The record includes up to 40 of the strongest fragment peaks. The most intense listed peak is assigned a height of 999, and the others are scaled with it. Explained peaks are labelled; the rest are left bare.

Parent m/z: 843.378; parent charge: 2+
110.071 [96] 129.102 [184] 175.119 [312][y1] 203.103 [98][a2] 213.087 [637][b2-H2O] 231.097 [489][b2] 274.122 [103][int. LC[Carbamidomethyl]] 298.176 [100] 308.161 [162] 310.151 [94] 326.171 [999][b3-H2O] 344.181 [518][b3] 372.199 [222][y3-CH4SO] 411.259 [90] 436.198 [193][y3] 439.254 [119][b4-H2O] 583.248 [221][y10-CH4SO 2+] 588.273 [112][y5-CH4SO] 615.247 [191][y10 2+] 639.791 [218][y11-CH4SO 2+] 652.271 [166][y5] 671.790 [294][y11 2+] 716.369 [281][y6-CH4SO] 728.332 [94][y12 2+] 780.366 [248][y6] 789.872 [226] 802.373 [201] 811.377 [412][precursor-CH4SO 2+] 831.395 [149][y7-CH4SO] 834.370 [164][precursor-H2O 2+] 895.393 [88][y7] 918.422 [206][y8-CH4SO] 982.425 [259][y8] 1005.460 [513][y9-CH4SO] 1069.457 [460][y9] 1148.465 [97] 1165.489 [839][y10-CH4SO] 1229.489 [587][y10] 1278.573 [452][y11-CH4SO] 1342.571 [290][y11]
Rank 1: ETILC[Carbamidomethyl]SSDKTDM[Oxidation]NR (prob. 99%)
Elemental formula: C65H112N20O28S2
Calculated monoisotopic mass: 1684.7396 Da
Protein's organism: Homo sapiens
Stretches of unproven order: E1-T2, T10-D11, M12-N13

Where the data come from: This one is from Homo sapiens. Sample details: clinical group: histologically normal; time: adult; material: frontal cortex; extract: basic reversed-phase peptide fractionation; method: basic reversed-phase fractionation, LTQ Orbitrap Elite; fraction: 09. The digesting enzyme was trypsin. Fragmentation used: HCD.